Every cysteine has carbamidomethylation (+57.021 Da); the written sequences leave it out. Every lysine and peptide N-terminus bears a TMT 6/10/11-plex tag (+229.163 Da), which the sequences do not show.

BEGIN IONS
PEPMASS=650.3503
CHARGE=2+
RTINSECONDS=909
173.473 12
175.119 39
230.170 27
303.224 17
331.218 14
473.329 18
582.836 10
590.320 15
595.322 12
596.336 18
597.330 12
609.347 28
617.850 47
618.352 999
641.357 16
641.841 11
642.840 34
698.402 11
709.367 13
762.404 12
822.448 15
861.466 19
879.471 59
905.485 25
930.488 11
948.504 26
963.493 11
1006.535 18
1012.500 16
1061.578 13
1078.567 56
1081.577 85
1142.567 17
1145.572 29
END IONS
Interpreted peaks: 175.119 (y1), 595.322 (y5), 709.367 (y6), 822.448 (y7), 331.218 (b1), 762.404 (b5), 1012.500 (b7), 905.485 (y8-64), 698.402 (b5-64), 861.466 (b6-64), 948.504 (b7-64), 1061.578 (b8-64), 303.224 (a1), 618.352 (precursor-64^2), 641.841 (precursor-17^2), 230.170 (whole tag)
Candidate: TM[Oxidation]INGYSIR [90%]
Share of listed intensity explained: 72%; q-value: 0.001; Protein's organism: Chlamydomonas reinhardtii; Precursor neutral mass: 1298.686 Da

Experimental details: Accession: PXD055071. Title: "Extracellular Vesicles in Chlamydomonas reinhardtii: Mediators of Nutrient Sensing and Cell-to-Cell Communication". Sampled organism(s): Chlamydomonas reinhardtii. Recorded for this sample: material: extracellular vesicles from culture medium. The sample was digested using trypsin. Instrument: Orbitrap Fusion; fragmentation: HCD.